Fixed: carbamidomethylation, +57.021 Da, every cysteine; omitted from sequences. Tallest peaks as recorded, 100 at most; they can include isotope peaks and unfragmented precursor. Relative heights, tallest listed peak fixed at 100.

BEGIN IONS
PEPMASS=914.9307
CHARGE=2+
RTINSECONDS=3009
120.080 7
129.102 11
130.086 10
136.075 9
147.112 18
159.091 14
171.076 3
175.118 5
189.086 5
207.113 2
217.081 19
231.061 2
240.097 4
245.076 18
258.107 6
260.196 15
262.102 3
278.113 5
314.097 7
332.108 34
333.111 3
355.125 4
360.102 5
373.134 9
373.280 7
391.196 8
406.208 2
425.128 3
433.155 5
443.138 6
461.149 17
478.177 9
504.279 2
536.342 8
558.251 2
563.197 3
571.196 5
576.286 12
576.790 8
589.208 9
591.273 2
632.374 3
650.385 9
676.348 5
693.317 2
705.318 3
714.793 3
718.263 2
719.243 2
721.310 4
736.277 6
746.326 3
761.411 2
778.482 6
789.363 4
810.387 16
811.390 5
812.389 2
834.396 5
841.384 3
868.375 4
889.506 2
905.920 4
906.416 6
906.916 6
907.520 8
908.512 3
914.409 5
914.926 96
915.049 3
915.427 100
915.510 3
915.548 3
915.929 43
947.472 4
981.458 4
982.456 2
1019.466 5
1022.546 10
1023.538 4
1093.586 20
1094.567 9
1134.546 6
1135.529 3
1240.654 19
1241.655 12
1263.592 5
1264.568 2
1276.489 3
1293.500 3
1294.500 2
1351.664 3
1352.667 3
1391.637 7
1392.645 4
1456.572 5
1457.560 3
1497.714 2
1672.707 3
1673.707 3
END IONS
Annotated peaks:
y1 +K: 147.11
y2 +I: 260.20
y3 +L: 373.28
y4 +Y: 536.34
y5 +N: 650.39
y6 +K: 778.48
y7 +E: 907.52
y8 +D: 1022.55
y9 +A: 1093.59
y10 +F: 1240.65
b2 +TD: 217.08
b3 +D: 332.11
b4 +E: 461.15
b5 +Q: 589.21
b6 +F: 736.28
b12: 1456.57
y1-H2O: 129.10
y1-NH3: 130.09
y7-H2O: 889.51
y11-NH3(2+): 676.35
b3-H2O: 314.10
b4-H2O: 443.14
b5-H2O: 571.20
b6-H2O: 718.26
b6-NH3: 719.24
b11-NH3: 1276.49
a2: 189.09
a4: 433.16
p-H2O(2+): 905.92
p-NH3(2+): 906.42
p(2+): 914.93
DD internal: 231.06
EQ-H2O internal: 240.10
DE internal: 245.08
EQ internal: 258.11
NY internal: 278.11
DEQ-H2O internal: 355.13
DDE internal: 360.10
DEQ internal: 373.13
NYL internal: 391.20
KNY internal: 406.21
NYLI internal: 504.28
Imm-F: 120.08
Imm-Y: 136.08
b3 iso1: 333.11
p-NH3(2+) iso1: 906.92
p(2+) iso1: 915.43
p(2+) iso2: 915.93
y10 iso1: 1241.66
Likeliest peptide: TDDEQFADEKNYLIK (0.99)
Formula: C80H121N19O30
Calculated monoisotopic mass: 1827.8527 Da
Precursor mass error: -3.2 ppm
Share of listed intensity explained: 74%
Protein's organism: Homo sapiens
Precursor neutral mass: 1827.847 Da
Stretches of unproven order: T1-D2

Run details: Organism: Homo sapiens. Experimental condition: clinical group: histologically normal; time: adult; material: spinal cord; extract: basic reversed-phase peptide fractionation; method: basic reversed-phase fractionation, LTQ Orbitrap Elite; fraction: 21. Enzymatic digestion was performed using trypsin. The peptide ions were fragmented by HCD.